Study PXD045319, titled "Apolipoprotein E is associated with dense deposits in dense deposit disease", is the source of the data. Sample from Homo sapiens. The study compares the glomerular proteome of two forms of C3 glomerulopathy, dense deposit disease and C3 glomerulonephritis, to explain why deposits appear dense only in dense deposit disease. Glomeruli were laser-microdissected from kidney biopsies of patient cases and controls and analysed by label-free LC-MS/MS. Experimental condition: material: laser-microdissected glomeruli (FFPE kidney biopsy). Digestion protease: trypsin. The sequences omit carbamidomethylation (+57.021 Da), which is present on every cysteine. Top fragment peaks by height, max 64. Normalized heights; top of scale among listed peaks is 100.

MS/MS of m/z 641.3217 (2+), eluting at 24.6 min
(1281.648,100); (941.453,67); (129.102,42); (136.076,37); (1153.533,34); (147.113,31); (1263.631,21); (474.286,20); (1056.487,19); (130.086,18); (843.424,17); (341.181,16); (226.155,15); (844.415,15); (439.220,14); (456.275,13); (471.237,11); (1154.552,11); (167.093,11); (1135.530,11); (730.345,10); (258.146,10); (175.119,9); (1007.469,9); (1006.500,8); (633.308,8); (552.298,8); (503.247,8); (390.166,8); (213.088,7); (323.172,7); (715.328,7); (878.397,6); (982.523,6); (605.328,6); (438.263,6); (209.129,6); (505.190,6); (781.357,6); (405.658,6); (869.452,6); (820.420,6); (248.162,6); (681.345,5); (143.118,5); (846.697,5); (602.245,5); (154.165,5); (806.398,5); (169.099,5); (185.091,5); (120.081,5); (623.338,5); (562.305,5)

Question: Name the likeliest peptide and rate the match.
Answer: KPDPYELYEK (prob. 99%)

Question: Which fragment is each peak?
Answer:
y1-H2O	129.102
y1-NH3	130.086
immonium Y	136.076
y1	147.113
int PD-CO	185.091
b2-NH3	209.129
int PD	213.088
b2	226.155
y2-H2O	258.146
b3-H2O	323.172
b3	341.181
int PYE	390.166
y3	439.220
y7++	471.237
int PYEL	503.247
int DPYE	505.190
y4	552.298
int PDPYE	602.245
y5	681.345
int PDPYEL	715.328
b6	730.345
b7	843.424
y6	844.415
y7	941.453
b8	1006.500
y8	1056.487
b9	1135.530
y9	1153.533

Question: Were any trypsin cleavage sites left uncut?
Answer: No missed cleavages.

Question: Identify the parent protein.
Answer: Membrane-associated guanylate kinase, WW and PDZ domain-containing protein 2 (MAGI2, Q86UL8), residues 739 to 748.

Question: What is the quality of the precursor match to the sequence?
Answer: The calculated m/z equals 641.3217; accordingly, the error equals 0.0 ppm.

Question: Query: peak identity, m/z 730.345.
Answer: That peak, m/z 730.345, is b6: the first 6 residues (KPDPYE), charge 1+.